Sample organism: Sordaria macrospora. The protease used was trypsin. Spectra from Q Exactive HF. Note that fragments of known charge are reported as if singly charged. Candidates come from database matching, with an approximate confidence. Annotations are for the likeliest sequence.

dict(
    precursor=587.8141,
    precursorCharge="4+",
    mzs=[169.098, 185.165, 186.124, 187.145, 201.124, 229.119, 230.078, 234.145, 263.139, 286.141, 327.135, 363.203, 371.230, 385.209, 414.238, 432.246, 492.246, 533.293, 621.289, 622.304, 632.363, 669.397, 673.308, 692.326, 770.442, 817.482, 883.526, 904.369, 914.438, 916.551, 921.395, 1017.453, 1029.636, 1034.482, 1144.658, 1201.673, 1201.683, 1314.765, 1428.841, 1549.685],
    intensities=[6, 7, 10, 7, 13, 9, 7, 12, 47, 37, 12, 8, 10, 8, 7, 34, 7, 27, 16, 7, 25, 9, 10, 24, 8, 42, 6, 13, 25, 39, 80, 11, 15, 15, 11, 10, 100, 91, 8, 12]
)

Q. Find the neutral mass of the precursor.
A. The expression (m/z − 1.00728) × 4 evaluates to 2347.227 Da.

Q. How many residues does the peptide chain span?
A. The peptide has 21 residues.

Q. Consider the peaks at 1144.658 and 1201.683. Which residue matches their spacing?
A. The spacing comes out at 57.025. That corresponds to glycine (G), residue mass 57.021.

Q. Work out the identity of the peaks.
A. 234.15 = y2 +SK, 432.25 = y4 +PT, 533.29 = y5 +T, 632.36 = y6 +V, 817.48 = y7 +K[Carbamidomethyl], 916.55 = y8 +V, 1029.64 = y9 +I, 1144.66 = y10 +D, 1201.68 = y11 +G, 1314.77 = y12 +L, 363.20 = b3 +KAY, 492.25 = b4 +E, 621.29 = b5 +E, 692.33 = b6 +A, 921.40 = b8 +ND, 1034.48 = b9 +L, 414.24 = y4-H2O, 904.37 = b8-NH3, 1017.45 = b9-NH3, 201.12 = internal VT, 229.12 = internal DL, 230.08 = internal ND, 286.14 = internal LGD, 385.21 = internal GDIV

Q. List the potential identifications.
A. KAYEEANDLLGDIVK[Carbamidomethyl]VTPTSK (probable)